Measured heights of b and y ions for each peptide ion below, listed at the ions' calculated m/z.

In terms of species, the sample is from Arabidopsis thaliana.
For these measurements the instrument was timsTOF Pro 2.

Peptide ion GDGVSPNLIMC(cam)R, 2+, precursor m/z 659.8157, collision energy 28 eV
-----
230.0771=90 [b3]
329.1456=100 [b4]
416.1776=67 [b5]
466.1901=98 [y3]
579.2742=73 [y4]
806.4011=82 [y6]
903.4539=76 [y7]
990.4860=58 [y8]
1146.5758=36 [y10]
-----

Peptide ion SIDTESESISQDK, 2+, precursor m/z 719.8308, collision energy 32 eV
-----
316.1503=33 [b3]
390.1983=51 [y3]
477.2303=85 [y4]
590.3144=95 [y5]
677.3464=96 [y6]
806.3890=98 [y7]
849.3472=55 [b8]
893.4211=91 [y8]
962.4313=100 [b9]
1022.4637=78 [y9]
1238.5383=52 [y11]
-----

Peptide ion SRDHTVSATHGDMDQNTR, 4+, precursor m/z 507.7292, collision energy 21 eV
-----
390.2096=52 [y3]
496.2263=54 [b4]
518.2681=58 [y4]
597.2739=52 [b5]
633.2951=56 [y5]
666.7835=100 [y12^2]
716.3177=73 [y13^2]
879.3625=29 [y7]
936.3840=37 [y8]
955.4592=36 [b9]
-----

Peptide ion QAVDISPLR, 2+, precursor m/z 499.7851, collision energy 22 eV
-----
385.2558=32 [y3]
472.2878=46 [y4]
585.3719=44 [y5]
700.3988=44 [y6]
799.4672=100 [y7]
870.5043=38 [y8]
-----

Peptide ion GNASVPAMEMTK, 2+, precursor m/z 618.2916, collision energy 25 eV
-----
330.1408=70 [b4]
429.2092=70 [b5]
597.2991=68 [b7]
710.3212=55 [y6]
807.3739=100 [y7]
906.4423=51 [y8]
993.4744=45 [y9]
1064.5115=68 [y10]
-----

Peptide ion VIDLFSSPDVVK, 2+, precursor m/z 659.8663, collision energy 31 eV
-----
328.1867=21 [b3]
441.2708=40 [b4]
557.3293=74 [y5]
644.3614=61 [y6]
731.3934=25 [y7]
762.4033=60 [b7]
878.4618=100 [y8]
991.5459=71 [y9]
1106.5729=12 [y10]
1219.6569=22 [y11]
-----

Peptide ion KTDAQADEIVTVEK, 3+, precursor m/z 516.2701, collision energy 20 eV
-----
416.2140=95 [b4]
430.1932=84 [b8^2]
476.2715=68 [y4]
536.2695=56 [b10^2]
544.2726=72 [b5]
575.3399=69 [y5]
615.3097=29 [b6]
688.4240=100 [y6]
700.8488=69 [b13^2]
730.3366=69 [b7]
817.4666=54 [y7]
859.3792=56 [b8]
932.4935=44 [y8]
972.4633=58 [b9]
1003.5306=56 [y9]
-----

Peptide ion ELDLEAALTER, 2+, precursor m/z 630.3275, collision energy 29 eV
-----
405.2092=49 [y3]
471.2449=67 [b4]
518.2933=100 [y4]
589.3304=74 [y5]
600.2875=62 [b5]
660.3675=62 [y6]
789.4101=99 [y7]
902.4942=29 [y8]
1017.5211=21 [y9]
-----

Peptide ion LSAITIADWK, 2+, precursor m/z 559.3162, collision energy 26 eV
-----
519.2562=42 [y4]
632.3402=100 [y5]
733.3879=59 [y6]
785.4404=44 [b8]
846.4720=61 [y7]
917.5091=62 [y8]
971.5197=28 [b9]
1004.5411=72 [y9]
-----

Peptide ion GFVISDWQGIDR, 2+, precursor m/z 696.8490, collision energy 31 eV
-----
304.1656=41 [b3]
460.2514=87 [y4]
588.3100=100 [y5]
774.3893=18 [y6]
805.3879=47 [b7]
889.4163=38 [y7]
976.4483=81 [y8]
1089.5323=37 [y9]
1188.6007=36 [y10]
-----

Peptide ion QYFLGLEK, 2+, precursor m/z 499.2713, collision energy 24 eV
-----
439.1976=88 [b3]
446.2609=63 [y4]
559.3450=100 [y5]
706.4134=83 [y6]
851.4298=53 [b7]
869.4767=33 [y7]
-----